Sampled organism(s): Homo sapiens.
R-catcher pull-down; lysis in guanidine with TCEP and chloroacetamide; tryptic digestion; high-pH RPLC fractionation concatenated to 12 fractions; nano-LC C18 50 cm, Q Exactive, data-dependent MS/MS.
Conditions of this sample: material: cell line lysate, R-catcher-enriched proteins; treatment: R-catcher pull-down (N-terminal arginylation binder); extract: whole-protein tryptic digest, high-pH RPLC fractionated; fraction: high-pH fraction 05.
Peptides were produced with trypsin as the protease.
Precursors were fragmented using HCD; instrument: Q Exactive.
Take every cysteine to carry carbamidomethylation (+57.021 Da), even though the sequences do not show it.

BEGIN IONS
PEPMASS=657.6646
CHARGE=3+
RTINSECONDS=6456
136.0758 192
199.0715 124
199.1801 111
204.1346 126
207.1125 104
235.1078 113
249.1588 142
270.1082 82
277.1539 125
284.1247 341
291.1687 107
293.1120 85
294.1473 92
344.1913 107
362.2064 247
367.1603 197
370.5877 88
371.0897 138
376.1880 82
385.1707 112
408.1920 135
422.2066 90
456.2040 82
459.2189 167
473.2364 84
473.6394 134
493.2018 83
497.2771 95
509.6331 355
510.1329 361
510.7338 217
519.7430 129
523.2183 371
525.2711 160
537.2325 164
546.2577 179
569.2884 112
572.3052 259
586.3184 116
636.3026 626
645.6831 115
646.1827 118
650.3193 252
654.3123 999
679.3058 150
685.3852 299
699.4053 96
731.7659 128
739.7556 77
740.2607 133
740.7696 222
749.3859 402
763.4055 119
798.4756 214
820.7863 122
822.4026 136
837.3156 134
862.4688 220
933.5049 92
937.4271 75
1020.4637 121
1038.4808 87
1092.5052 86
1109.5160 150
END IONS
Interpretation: unassigned